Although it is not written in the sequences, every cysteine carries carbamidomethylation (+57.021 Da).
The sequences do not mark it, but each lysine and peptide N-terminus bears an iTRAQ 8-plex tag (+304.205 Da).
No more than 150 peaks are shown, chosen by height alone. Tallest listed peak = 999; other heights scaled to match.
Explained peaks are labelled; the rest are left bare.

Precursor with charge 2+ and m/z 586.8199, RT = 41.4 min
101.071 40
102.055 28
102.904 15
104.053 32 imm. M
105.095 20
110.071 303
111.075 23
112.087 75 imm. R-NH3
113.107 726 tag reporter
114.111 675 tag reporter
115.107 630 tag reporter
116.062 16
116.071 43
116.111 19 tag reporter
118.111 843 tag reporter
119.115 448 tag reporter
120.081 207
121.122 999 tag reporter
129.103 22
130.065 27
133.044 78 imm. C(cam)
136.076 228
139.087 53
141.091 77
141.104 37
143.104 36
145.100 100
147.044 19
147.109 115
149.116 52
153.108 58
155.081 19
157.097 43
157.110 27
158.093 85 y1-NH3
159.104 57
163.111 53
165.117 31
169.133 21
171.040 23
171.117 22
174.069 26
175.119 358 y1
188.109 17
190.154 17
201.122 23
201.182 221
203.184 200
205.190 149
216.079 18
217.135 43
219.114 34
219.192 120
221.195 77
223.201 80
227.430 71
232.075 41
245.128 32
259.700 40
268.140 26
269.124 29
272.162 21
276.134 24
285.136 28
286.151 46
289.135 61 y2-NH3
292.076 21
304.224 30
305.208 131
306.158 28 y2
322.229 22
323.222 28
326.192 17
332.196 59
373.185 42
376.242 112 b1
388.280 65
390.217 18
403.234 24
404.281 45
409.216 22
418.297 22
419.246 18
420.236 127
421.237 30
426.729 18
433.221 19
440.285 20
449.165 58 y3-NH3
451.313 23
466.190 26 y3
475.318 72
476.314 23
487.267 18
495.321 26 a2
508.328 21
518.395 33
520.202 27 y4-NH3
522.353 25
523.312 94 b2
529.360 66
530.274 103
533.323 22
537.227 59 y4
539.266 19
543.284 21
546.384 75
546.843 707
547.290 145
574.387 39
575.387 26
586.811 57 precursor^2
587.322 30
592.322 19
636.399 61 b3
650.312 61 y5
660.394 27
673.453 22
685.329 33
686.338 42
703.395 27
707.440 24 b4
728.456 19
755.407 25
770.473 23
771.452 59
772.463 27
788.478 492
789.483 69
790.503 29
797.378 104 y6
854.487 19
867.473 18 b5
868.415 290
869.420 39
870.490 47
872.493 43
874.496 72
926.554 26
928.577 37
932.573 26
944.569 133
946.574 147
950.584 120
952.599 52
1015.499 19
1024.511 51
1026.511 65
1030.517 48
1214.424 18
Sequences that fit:
#1 AFLACMR (prob. 0.90)
Mods: only the fixed ones
Formula: C44[13C]7H85N14[15N]O12S2
Mass error: +8.8 ppm
Intensity explained: 43%
Bonds covered: 6 of 6
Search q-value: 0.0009
From protein: Family with sequence similarity 120 member A (FAM120A, A0A452DWI5)
Organism: Capra hircus
Precursor neutral mass: 1171.625 Da
Residues the ladder does not order: none

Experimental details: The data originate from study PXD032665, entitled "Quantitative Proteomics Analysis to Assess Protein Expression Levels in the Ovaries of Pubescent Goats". Derived from Capra hircus. Conditions of this sample: strain: Anhui white goat; material: ovary; itraq mix: prepubertal and pubertal ovaries. The digesting enzyme was trypsin. Acquired on Q Exactive HF.